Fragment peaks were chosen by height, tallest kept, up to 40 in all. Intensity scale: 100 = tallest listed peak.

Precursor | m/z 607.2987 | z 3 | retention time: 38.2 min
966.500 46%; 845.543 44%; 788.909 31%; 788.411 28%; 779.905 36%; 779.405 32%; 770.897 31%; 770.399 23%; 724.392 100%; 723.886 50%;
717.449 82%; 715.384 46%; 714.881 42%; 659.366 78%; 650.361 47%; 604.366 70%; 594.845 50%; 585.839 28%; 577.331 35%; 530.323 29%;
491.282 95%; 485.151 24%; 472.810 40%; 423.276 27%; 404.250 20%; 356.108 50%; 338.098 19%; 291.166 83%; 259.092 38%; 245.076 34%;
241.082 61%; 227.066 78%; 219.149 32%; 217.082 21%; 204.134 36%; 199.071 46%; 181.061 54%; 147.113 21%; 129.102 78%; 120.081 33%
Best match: EDEEEEDVKLLSISGK (confident)
Elemental formula: C76H126N18O33
Cleavages seen: 14 of 15
Species: Homo sapiens
Observed mass: 1818.874 Da
Order not shown by the fragments: E1-D2
Identified fragments:
- y1-H2O, 129.102
- y1, 147.113
- y2, 204.134
- a2, 217.082
- b2-H2O, 227.066
- internal-EE-H2O, 241.082
- b2, 245.076
- internal-EE, 259.092
- y3, 291.166
- b3-H2O, 356.108
- y4, 404.250
- y8++, 423.276
- y9++, 472.810
- b4-H2O, 485.151
- y5, 491.282
- y10++, 530.323
- y11-H2O++, 585.839
- y11++, 594.845
- y6, 604.366
- y12-H2O++, 650.361
- y12++, 659.366
- y13-H2O++, 714.881
- y13-H2O++ iso1, 715.384
- y7, 717.449
- y13++, 723.886
- y14-H2O++, 779.405
- y14-H2O++ iso1, 779.905
- y14++, 788.411
- y14++ iso1, 788.909
- y8, 845.543

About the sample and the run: This sample is of Homo sapiens origin. Fragmentation | HCD.